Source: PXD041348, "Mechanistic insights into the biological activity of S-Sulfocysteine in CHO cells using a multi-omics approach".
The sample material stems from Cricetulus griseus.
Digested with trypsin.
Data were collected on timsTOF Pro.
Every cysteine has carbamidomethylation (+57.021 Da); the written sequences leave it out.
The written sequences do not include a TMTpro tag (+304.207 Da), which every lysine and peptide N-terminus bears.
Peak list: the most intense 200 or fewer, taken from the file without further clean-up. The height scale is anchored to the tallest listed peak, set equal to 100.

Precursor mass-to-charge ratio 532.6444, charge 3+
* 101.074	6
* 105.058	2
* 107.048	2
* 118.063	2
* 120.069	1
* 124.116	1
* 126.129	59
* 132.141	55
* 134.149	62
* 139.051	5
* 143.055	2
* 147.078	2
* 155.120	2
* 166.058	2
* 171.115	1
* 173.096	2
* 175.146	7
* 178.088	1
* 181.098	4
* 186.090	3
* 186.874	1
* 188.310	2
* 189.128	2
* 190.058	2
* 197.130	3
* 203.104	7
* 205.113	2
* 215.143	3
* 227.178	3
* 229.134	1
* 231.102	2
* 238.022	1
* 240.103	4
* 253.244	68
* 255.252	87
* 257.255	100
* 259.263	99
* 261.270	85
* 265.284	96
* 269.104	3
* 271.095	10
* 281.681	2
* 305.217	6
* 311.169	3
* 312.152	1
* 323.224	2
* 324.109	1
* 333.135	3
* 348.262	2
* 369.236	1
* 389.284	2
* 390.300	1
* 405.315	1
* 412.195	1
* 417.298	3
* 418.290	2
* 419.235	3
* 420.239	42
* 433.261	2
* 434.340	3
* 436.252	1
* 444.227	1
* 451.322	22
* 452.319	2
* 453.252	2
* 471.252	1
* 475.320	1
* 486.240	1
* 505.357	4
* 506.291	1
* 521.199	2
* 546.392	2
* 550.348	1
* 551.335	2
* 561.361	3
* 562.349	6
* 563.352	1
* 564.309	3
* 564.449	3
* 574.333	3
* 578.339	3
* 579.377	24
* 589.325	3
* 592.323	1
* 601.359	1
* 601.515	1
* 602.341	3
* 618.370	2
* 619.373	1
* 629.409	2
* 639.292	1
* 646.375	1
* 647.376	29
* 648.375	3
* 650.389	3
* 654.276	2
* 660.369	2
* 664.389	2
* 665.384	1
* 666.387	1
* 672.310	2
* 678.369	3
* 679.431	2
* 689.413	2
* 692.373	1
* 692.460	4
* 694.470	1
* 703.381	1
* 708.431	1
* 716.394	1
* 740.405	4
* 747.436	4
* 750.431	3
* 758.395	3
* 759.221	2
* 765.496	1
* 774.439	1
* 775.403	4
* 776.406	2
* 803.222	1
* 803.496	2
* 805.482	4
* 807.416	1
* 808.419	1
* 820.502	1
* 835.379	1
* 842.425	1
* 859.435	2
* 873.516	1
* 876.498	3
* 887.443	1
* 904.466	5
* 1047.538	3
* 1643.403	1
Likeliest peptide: DLNQEIQK (98%)
Modifications: only the fixed ones
Formula: C57[13C]14H120N14[15N]4O22
Theoretical neutral mass: 1594.9176 Da
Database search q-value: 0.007
Precursor neutral mass: 1594.911 Da
Order taken from the database: L2-E5
Peaks accounted for: y1 = 451.322, y2 = 579.377, y3 = 692.460, b1 = 420.239, b5 = 904.466, y2-NH3 = 562.349, y2-NH3 2+ = 281.681, y4-H2O = 803.496, b4-NH3 = 758.395, b5-NH3 = 887.443, tag reporter = 126.129, tag reporter = 132.141, tag reporter = 134.149, y2-NH3 isotope = 563.352